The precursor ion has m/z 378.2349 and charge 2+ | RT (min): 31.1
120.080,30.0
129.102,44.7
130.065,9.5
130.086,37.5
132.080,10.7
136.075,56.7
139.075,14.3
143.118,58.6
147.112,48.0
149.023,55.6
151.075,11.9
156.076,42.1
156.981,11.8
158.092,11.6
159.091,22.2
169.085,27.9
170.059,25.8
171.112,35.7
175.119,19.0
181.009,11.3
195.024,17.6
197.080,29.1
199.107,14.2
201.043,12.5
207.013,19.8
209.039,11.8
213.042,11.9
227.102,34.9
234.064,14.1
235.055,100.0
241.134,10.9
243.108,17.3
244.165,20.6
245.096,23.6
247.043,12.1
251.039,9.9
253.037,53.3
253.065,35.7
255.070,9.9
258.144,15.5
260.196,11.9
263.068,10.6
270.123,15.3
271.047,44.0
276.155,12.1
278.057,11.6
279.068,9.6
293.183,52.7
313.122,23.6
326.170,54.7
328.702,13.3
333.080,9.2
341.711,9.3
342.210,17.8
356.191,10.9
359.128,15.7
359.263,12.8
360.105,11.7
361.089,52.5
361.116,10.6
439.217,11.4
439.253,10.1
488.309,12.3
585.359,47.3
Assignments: y1+ 147.112 | y2+ 260.196 | y3+ 359.263 | y4+ 488.309 | y5+ 585.359 | y5++ 293.183 | y6++ 328.702 | b2+ 171.112 | y1-H2O+ 129.102 | y1-NH3+ 130.086 | a2+ 143.118 | internal PEV 326.170 | internal PEVL 439.253
Top candidate: VAPEVLK (99%)
PTMs: none; Share of listed intensity explained: 28%; Bonds covered: 6 of 6; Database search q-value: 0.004; Residues whose order the peaks leave open: none

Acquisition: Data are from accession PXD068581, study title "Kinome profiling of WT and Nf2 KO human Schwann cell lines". The specimen is from Homo sapiens. Proteins were cut into peptides with trypsin. The peptide ions were fragmented by HCD; the mass spectrometer was Q Exactive HF.